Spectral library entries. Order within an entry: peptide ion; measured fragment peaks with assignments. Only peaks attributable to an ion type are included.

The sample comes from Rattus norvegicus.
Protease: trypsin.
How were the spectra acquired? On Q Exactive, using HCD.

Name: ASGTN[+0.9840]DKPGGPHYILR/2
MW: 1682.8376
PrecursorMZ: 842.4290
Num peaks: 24
159.076 5 b2
175.118 18 y1
198.087 8 b3-H2O
288.202 8 y2
289.149 6 a4
317.143 6 b4
332.109 6 int(TN[+0.9840]D)
359.157 8 int(N[+0.9840]DK)
389.131 7 int(GTN[+0.9840]D)
460.203 5 int(TN[+0.9840]DK)
529.190 10 b6-H2O
547.197 5 b6
564.354 4 y4
569.325 8 y10^2
626.834 5 y11^2
657.288 7 b7-H2O
675.295 5 b7
798.463 7 y6
855.481 7 y7
912.506 6 y8
1009.558 100 y9
1137.635 9 y10
1367.695 10 y12
1509.715 5 b15
Match confidence: almost certain, 98%